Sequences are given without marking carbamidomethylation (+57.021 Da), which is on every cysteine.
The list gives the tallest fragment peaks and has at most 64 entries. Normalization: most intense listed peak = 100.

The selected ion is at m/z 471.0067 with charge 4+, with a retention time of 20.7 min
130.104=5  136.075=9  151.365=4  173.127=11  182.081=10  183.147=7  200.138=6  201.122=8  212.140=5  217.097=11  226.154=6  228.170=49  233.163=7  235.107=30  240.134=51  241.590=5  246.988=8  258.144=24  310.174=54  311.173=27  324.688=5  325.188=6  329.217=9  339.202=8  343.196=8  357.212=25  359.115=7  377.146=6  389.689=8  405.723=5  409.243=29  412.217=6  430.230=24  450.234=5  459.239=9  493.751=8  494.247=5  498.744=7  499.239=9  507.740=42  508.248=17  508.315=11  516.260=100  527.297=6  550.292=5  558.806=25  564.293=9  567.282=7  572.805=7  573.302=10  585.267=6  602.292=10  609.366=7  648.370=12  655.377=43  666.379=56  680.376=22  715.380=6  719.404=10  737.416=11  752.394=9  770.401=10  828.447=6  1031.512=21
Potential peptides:
1) KVDSPKN(+0.98)FNIAGTVVKY - 90%
2) KVDSPKNFN(+0.98)IAGTVVKY - 5%
These differ only in where the modification sits.
Calculated mass: 1880.0044 Da
Mass error: -3.5 ppm
Matched intensity: 67%
From protein: ADAMTS-like protein 2 (Adamtsl2, Q7TSK7)
Protein's organism: Mus musculus
Measured neutral mass: 1879.998 Da
Residues the ladder does not order: K1-V2, P5-K6, G12-T13
Ions assigned for the first candidate:
130.104=5 [unassigned]  136.075=9 [imm. Y]  151.365=4 [unassigned]  173.127=11 [internal TV-CO]  182.081=10 [y1]  183.147=7 [unassigned]  200.138=6 [unassigned]  201.122=8 [internal TV]  212.140=5 [unassigned]  217.097=11 [unassigned]  226.154=6 [internal PK]  228.170=49 [b2]  233.163=7 [unassigned]  235.107=30 [unassigned]  240.134=51 [internal GTV-H2O]  241.590=5 [unassigned]  246.988=8 [unassigned]  258.144=24 [internal GTV]  310.174=54 [y2]  311.173=27 [unassigned]  324.688=5 [y6-H2O++]  325.188=6 [b3-H2O]  329.217=9 [unassigned]  339.202=8 [unassigned]  343.196=8 [b3]  357.212=25 [internal GTVV]  359.115=7 [unassigned]  377.146=6 [internal N(+0.98)FN]  389.689=8 [unassigned]  405.723=5 [unassigned]  409.243=29 [y3]  412.217=6 [b4-H2O]  430.230=24 [b4]  450.234=5 [b8-H2O++]  459.239=9 [b8++]  493.751=8 [unassigned]  494.247=5 [unassigned]  498.744=7 [unassigned]  499.239=9 [unassigned]  507.740=42 [unassigned]  508.248=17 [unassigned]  508.315=11 [y4]  516.260=100 [b9++]  527.297=6 [unassigned]  550.292=5 [unassigned]  558.806=25 [unassigned]  564.293=9 [b10-NH3++]  567.282=7 [unassigned]  572.805=7 [b10++]  573.302=10 [b10++ M+1]  585.267=6 [unassigned]  602.292=10 [internal PKN(+0.98)FN]  609.366=7 [unassigned]  648.370=12 [y6-H2O]  655.377=43 [b6]  666.379=56 [y6]  680.376=22 [unassigned]  715.380=6 [internal PKN(+0.98)FNI]  719.404=10 [y7-H2O]  737.416=11 [y7]  752.394=9 [b7-H2O]  770.401=10 [b7]  828.447=6 [unassigned]  1031.512=21 [b9]

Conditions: The sample material stems from Mus musculus. Experimental condition: strain: HEK293T (expression host); material: purified recombinant ADAMTSL2-Myc-6xHis protein. The protease used was chymotrypsin. Fragmentation: HCD; instrument: Q Exactive.